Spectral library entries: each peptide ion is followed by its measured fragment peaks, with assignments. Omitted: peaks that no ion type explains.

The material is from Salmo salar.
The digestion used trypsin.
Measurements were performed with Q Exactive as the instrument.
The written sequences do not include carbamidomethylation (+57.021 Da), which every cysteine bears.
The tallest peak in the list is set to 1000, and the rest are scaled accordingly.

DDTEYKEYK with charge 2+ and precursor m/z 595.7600
<pre>
292.1656|394 = y2-H2O
310.1760|954 = y2
421.2089|1000 = y3-H2O
439.2189|298 = y3
567.3138|360 = y4
730.3754|458 = y5
859.4184|298 = y6
</pre>
Certainty: very strong, 99%